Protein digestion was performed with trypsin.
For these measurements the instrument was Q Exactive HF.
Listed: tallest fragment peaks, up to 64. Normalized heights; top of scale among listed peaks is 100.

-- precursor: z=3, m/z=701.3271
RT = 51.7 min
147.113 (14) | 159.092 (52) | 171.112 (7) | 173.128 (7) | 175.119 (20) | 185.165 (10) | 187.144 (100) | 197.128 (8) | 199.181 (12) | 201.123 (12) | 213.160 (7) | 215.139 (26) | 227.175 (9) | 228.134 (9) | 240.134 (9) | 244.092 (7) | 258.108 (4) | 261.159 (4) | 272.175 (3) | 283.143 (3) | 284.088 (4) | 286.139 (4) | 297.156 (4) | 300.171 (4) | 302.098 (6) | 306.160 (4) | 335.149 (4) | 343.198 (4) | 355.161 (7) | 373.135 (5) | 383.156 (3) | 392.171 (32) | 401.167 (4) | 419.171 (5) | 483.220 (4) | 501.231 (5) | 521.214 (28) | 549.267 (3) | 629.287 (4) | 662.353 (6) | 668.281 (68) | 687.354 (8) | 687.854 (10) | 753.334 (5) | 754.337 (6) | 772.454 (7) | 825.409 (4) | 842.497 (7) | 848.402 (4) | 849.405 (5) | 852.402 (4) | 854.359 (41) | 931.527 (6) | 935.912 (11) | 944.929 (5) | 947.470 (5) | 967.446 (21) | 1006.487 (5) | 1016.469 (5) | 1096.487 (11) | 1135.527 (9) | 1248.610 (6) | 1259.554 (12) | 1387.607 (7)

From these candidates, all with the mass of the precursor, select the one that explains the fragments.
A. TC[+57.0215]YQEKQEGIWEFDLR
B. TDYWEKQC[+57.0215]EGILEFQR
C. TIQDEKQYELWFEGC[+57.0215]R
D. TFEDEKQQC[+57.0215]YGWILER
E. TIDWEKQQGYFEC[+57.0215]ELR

Final answer: C, TIQDEKQYELWFEGC[+57.0215]R. Per candidate, the matched b and y ions number 1 for A, 1 for B, 15 for C, 1 for D and 3 for E.

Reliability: secure
Ions assigned:
159.092  imm(W)
175.119  y1
187.144  a2
197.128  b2-H2O
215.139  b2
244.092  internal QD
272.175  internal LW-CO
300.171  internal LW
335.149  y2
343.198  b3
373.135  internal QDE
392.171  y3
419.171  y6-NH3(2+)
501.231  internal QDEK
521.214  y4
549.267  internal EKQY
668.281  y5
825.409  b7-H2O
854.359  y6
935.912  y14-NH3(2+)
967.446  y7
1006.487  b8
1096.487  y8
1135.527  b9
1248.610  b10
1259.554  y9
1387.607  y10